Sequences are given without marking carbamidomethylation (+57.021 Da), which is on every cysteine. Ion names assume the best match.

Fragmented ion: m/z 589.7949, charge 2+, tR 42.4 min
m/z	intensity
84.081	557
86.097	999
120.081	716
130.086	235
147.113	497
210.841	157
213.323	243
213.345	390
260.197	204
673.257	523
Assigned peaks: 84.081 [imm K-NH3], 86.097 [imm L/I], 120.081 [imm F], 130.086 [y1-NH3], 147.113 [y1], 260.197 [y2], 673.257 [b6]
Proposed peptide: DRDGNDVFLK
Match confidence: highly likely, 90%
Monoisotopic mass: 1177.5728 Da
Precursor error: +2.1 ppm
Matched intensity: 83%
Cleavages seen: 3 of 9

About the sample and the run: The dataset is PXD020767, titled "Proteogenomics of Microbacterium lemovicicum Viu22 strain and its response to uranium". The specimen is from Microbacterium sp. LEw-1055. The peptides result from digestion with trypsin. Acquired on Q Exactive HF.